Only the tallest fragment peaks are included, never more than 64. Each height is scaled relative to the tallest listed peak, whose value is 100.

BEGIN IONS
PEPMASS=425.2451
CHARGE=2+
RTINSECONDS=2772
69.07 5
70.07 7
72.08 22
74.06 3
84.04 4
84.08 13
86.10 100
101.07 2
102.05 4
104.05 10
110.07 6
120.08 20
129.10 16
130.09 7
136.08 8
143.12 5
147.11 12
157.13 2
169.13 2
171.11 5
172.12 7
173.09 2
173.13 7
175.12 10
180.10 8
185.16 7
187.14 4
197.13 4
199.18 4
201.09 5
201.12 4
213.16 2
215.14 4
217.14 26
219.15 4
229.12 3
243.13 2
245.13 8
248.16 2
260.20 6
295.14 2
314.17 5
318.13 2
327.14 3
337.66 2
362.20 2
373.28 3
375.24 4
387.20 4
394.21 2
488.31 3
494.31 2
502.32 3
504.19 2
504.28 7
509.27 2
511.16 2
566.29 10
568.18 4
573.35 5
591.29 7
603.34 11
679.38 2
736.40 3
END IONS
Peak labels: 147.11 [y1] | 248.16 [y2] | 362.20 [y3] | 509.27 [y4] | 566.29 [y5] | 679.38 [y6] | 736.40 [y7] | 171.11 [b2] | 129.10 [y1-H2O] | 130.09 [y1-NH3] | 143.12 [a2] | 74.06 [imm. T] | 84.08 [imm. K-NH3] | 86.10 [imm. L/I] | 120.08 [imm. F]
ID: LGIGFNTK 99%
Elemental formula: C39H64N10O11
Share of listed intensity explained: 44%
Backbone bonds with an ion: 7 of 7
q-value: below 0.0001
Protein: Arf-GAP domain-containing protein (100119166, A0A7M7IPK8)
Residues: 333-340
Taxon: Nasonia vitripennis
Measured neutral mass: 848.476 Da
Residues the ladder does not order: none

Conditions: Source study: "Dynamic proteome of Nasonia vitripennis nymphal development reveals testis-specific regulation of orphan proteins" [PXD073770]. The specimen is from Nasonia vitripennis. Digestion: trypsin. For these measurements the instrument was Q Exactive HF.